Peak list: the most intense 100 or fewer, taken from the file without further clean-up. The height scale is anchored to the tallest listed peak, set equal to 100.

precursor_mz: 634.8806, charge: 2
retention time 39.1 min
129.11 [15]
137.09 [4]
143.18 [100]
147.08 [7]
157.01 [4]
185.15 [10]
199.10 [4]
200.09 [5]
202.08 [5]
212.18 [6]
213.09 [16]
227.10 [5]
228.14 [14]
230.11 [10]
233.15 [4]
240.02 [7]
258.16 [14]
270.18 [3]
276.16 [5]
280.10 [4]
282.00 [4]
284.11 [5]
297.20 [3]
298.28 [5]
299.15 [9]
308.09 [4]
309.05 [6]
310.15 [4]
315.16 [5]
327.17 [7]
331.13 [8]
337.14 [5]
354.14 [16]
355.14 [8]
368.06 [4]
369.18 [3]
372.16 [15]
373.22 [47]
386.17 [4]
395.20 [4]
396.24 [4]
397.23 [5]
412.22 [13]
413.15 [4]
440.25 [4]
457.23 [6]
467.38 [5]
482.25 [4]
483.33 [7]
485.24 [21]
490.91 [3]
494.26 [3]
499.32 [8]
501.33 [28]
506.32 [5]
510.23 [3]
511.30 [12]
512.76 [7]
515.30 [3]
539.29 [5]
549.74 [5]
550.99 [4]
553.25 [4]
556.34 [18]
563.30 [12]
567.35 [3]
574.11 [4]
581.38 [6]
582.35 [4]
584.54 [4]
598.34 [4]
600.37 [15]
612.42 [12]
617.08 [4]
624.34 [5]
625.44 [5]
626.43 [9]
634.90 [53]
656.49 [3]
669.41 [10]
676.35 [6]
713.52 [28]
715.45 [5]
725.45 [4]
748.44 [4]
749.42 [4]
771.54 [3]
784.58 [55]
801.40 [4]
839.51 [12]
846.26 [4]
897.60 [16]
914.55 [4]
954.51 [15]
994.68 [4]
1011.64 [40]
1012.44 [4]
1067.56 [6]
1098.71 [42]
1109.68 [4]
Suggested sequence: [+57.0215]-LSNLALVKPEK 0.85
Chemical formula: C57H101N15O17
Precursor error: -2.6 ppm
Cleavages seen: 10 of 10
Protein: Programmed cell death protein 5 (PDCD5, O14737)
Protein positions: 56-66
Organism: Homo sapiens
Precursor neutral mass: 1267.747 Da
Order not shown by the fragments: none
Assignments: 129.11 y1-H2O | 143.18 a1 | 147.08 y1 | 230.11 a2 | 258.16 b2 | 276.16 y2 | 354.14 b3-H2O | 372.16 b3 | 373.22 y3 | 457.23 a4 | 467.38 b4-H2O | 483.33 y4-H2O | 485.24 b4 | 501.33 y4 | 539.29 b5-NH3 | 556.34 b5 | 600.37 y5 | 669.41 b6 | 713.52 y6 | 784.58 y7 | 897.60 y8 | 1011.64 y9 | 1098.71 y10

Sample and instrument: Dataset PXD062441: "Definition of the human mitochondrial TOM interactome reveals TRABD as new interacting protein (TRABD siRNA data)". The sample is from Homo sapiens. Proteins were proteolysed with trypsin. Instrument used: Orbitrap Ascend. Fragmentation used: HCD. MS2 resolution: low (0.5 m/z tolerance).